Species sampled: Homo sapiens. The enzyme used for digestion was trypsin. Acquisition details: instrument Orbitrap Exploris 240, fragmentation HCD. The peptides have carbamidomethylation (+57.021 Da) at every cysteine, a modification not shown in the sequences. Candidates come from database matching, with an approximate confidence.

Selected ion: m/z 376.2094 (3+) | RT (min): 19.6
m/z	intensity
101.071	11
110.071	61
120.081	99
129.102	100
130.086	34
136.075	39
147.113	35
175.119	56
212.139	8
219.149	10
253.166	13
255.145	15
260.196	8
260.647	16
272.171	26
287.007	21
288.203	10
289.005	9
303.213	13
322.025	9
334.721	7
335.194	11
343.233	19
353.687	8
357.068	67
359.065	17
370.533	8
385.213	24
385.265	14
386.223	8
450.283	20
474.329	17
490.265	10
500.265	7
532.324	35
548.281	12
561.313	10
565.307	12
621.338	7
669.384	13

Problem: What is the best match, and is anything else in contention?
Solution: KNSQHFLPR
Confidence in the match: 0.99

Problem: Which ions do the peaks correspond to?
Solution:
y1: 175.119
y2: 272.171
y4: 532.324
y5: 669.384
y5(2+): 335.194
y2-NH3: 255.145
parent-NH3(3+): 370.533
Imm-Q: 101.071
Imm-H: 110.071
Imm-F: 120.081

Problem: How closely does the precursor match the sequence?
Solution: The theoretical value, m/z 376.2087, yields a relative error of +1.8 ppm.

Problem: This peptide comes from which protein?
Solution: DNA replication complex GINS protein PSF1 (GINS1, Q14691), residues 171 to 179.

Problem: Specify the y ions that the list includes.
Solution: y1, y2, y4 and y5.